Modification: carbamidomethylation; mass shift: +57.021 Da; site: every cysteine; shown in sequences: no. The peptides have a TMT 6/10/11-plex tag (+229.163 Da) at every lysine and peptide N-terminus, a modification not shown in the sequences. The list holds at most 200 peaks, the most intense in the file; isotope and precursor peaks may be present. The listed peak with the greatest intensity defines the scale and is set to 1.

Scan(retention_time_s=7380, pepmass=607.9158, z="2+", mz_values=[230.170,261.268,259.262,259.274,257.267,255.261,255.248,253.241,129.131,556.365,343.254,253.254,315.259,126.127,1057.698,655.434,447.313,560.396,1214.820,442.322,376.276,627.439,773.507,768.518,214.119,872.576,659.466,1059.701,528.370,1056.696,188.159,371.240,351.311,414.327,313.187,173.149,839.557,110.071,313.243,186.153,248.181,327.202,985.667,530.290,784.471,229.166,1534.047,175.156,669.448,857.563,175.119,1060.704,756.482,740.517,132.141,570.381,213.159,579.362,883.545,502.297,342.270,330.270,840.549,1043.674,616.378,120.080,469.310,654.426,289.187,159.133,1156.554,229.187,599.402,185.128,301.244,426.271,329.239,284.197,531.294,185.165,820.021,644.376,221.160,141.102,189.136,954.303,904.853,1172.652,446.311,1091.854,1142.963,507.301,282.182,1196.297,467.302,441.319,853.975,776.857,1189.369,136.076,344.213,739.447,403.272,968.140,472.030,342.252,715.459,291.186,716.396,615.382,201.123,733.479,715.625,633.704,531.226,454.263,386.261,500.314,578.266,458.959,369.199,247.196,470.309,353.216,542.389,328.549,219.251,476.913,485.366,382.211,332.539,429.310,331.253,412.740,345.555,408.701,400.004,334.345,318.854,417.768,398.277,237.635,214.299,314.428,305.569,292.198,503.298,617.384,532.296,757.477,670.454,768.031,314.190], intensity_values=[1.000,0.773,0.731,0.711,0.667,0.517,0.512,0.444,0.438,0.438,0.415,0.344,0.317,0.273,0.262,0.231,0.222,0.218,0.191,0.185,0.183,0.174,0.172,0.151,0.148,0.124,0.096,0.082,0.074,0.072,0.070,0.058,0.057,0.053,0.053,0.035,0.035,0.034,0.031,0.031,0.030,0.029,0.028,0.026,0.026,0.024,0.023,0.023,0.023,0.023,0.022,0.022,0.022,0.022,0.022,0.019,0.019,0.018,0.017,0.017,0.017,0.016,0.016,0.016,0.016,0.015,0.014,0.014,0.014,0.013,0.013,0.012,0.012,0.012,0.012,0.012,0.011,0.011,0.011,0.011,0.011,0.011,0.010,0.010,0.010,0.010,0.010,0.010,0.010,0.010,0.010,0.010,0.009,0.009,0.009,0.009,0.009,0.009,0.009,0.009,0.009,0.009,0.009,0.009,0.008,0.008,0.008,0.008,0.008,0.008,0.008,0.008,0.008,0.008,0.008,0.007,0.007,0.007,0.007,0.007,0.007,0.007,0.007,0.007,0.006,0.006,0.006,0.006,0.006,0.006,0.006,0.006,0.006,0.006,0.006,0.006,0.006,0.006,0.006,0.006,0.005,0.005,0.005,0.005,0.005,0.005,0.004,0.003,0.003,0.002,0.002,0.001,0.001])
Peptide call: LVNVLAK
How sure: near certain
Alternative assignments: n/a
Molecular formula: C51[13C]8H105N11[15N]2O13
Calculated monoisotopic mass: 1213.8164 Da
Backbone bonds with an ion: 6 of 6
Residues the ladder does not order: none
Identified fragments: y1 (376.276); y2 (447.313); y3 (560.396); y4 (659.466); y5 (773.507); y6 (872.576); b1 (343.254); b2 (442.322); b3 (556.365); b4 (655.434); b5 (768.518); b6 (839.557); y3-H2O (542.389); y5-NH3 (756.482); a1 (315.259); a2 (414.327); a3 (528.370); a4 (627.439); a5 (740.517); prec-NH3²⁺ (599.402); prec (1214.820); int(VLA) (284.197); int(VNV) (313.187); int(NVL) (327.202); int(VNVL) (426.271); intact tag (230.170); tag reporter (126.127); tag reporter (129.131); int(VNV) 13C (314.190)

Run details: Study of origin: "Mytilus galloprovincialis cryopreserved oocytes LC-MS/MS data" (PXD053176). Sample organism: Mytilus galloprovincialis. Recorded for this sample: material: oocytes; multiplexed conditions: seawater control, DMSO 1.5 M, ethylene glycol 1.5 M, each cryoprotectant with flash freezing or monitored slow freezing; fraction: 8. The protease here was trypsin. Measurements were performed with LTQ Orbitrap Elite as the instrument.